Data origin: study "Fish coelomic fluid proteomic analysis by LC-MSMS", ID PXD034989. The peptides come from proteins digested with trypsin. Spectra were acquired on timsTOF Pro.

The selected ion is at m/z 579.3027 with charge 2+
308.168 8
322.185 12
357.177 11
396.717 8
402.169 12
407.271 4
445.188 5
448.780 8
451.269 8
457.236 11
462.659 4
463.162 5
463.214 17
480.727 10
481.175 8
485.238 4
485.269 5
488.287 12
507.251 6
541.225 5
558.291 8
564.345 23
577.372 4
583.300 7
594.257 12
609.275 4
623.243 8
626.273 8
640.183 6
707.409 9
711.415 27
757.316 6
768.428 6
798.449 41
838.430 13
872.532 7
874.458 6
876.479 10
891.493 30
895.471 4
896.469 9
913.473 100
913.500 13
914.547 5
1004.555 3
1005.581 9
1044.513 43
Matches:
- IMDSFLYLR [near certain, 99%]
Elemental formula: C54H84N12O14S
Calculated mass: 1156.5951 Da
Backbone bonds with an ion: 6 of 8
Peak annotations:
451.269 → y(3)
564.345 → y(4)
711.415 → y(5)
798.449 → y(6)
913.473 → y(7)
457.236 → y(7)^2
1044.513 → y(8)
594.257 → b(5)
895.471 → y(7)-H2O
463.214 → internal-DSFL
481.175 → internal-MDSF